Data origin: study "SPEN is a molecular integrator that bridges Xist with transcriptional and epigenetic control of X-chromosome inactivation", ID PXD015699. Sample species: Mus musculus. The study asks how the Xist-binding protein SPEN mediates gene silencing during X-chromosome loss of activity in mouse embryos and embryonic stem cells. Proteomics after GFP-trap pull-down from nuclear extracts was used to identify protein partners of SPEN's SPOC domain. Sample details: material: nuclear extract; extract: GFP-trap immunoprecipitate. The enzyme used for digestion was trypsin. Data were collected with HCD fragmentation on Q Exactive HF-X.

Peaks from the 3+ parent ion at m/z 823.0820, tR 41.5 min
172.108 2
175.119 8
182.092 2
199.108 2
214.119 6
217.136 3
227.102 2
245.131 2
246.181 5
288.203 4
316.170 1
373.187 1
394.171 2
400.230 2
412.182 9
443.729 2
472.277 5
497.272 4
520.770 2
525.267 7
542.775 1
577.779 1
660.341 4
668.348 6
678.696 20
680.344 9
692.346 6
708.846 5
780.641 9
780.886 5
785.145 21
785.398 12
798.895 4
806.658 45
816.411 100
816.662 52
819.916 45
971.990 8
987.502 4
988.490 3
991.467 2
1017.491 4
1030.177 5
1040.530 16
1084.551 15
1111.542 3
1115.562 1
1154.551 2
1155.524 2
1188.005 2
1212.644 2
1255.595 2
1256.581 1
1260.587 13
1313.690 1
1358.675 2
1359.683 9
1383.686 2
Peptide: [-17.0265]-QGKDIYTIDHTKPTPESTPEVK, good
Calculated mass: 2466.2278 Da; Precursor mass error: -1.5 ppm; Matched intensity: 16%; From protein: Lysine-specific demethylase 4C (Kdm4c, Q8VCD7); Location: 336-357; Species: Mus musculus; Residues whose order the peaks leave open: Q1-D4, Y6-D9, P15-T18, P19-E20, V21-K22
Labelled peaks: 246.181 y2; 472.277 y4; 443.729 y8^2; 987.502 y9; 1084.551 y10; 542.775 y10^2; 1212.644 y11; 1313.690 y12; 971.990 y17^2; 412.182 b4; 525.267 b5; 1017.491 b9; 1154.551 b10; 577.779 b10^2; 1255.595 b11; 1383.686 b12; 692.346 b12^2; 1111.542 b20^2; 394.171 b4-H2O; 497.272 a5